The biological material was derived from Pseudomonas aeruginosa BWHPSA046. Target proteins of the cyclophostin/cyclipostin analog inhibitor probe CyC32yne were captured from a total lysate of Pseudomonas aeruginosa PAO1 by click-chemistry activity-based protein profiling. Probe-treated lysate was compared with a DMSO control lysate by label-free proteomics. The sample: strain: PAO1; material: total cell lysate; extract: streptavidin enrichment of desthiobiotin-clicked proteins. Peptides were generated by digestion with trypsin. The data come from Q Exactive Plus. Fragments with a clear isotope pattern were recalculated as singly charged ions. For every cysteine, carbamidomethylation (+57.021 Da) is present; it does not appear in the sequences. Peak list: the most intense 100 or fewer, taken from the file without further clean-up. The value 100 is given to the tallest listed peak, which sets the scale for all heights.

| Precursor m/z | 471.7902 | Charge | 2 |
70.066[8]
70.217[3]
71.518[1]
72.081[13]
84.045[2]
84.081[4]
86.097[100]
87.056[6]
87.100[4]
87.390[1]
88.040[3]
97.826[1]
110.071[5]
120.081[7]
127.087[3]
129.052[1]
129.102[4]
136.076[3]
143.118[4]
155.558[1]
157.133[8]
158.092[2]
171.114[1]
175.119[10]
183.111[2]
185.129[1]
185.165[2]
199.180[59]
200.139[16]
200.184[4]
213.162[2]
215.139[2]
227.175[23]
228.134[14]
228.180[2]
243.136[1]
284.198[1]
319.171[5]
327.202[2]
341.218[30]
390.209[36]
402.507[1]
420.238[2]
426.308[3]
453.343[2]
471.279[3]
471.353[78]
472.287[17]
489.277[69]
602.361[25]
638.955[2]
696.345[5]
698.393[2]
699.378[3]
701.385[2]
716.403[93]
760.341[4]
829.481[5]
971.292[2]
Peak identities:
72.081	immonium V
86.097	immonium L/I
87.056	immonium N
87.100	immonium L/I M+1
143.118	int VA-CO
158.092	y1-NH3
171.114	int VA
175.119	y1
199.180	a2
200.139	int LN-CO
200.184	a2 M+1
227.175	b2
228.134	int LN
228.180	b2 M+1
284.198	int IVA
319.171	y3
327.202	int NIV
341.218	b3
390.209	y4
489.277	y5
602.361	y6
698.393	y7-H2O
699.378	y7-NH3
716.403	y7
829.481	y8
Candidate: LLNIVASGR
Probability: 0.99
Modifications: none
Calculated mass: 941.5658 Da
Precursor error: +0.0 ppm
Backbone bonds with an ion: 7 of 8
Precursor neutral mass: 941.566 Da
Order taken from the database: S7-G8